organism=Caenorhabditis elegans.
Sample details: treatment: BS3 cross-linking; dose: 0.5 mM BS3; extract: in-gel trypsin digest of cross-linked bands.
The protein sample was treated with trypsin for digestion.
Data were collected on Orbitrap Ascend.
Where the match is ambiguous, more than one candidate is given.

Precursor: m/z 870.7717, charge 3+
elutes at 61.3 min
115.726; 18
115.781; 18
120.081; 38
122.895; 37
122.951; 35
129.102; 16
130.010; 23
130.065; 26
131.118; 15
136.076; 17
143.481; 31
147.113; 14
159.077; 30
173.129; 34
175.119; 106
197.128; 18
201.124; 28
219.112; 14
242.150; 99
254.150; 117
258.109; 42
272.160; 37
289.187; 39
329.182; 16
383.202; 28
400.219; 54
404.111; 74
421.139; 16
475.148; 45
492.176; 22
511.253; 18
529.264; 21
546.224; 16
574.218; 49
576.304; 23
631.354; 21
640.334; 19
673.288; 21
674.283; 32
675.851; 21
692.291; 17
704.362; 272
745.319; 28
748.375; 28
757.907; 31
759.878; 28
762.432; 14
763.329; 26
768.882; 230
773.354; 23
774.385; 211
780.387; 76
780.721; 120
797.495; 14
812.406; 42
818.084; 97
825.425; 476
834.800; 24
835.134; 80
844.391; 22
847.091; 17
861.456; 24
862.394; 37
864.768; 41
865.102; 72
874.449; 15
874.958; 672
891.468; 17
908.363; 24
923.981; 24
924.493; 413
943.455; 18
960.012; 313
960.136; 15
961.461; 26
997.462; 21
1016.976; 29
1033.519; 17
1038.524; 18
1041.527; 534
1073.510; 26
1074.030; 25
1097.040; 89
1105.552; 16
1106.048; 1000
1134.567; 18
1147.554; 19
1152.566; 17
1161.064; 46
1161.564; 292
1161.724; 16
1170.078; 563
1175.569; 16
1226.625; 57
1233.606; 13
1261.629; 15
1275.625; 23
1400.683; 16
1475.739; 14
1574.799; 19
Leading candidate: ASIQEM[+31.9898]AVVLEGAQC[+57.0215]IIGYRVDR (0.90)
Theoretical neutral mass: 2609.2942 Da
Explained intensity: 82%
Cleavages seen: 16 of 22
From protein: Condensin complex subunit dpy-26 (dpy-26, G5EGE9)
Residues: 92-114
Assigned peaks:
136.08	Y immonium
159.08	b2
173.13	int(SI-CO)
175.12	y1
201.12	int(SI)
242.15	int(IQ)
254.15	b3-H2O
258.11	int(QE)
272.16	b3
329.18	int(SIQ)
383.20	y6++
400.22	b4
421.14	int(QEM[+31.9898])
492.18	int(QEM[+31.9898]A)
511.25	b5-H2O
529.26	b5
576.30	y9++
640.33	y10++
674.28	b6-H2O
675.85	y11++
692.29	b6
704.36	y12++
745.32	b7-H2O
748.38	y6-NH3
759.88	y13-H2O++
763.33	b7
768.88	y13++
780.39	y20+++
780.72	y20+++ iso1
818.08	y21+++
825.43	y14++
844.39	b8-H2O
847.09	y22+++
861.46	y7-NH3
862.39	b8
864.77	precursor-H2O+++
865.10	precursor-NH3+++
874.96	y15++
924.49	y16++
943.46	b9-H2O
960.01	y17++
961.46	b9
1041.53	y18++
1097.04	y19-H2O++
1106.05	y19++
1134.57	y9-NH3
1152.57	b21-NH3++
1161.56	y20-NH3++
1170.08	y20++
1226.63	y21++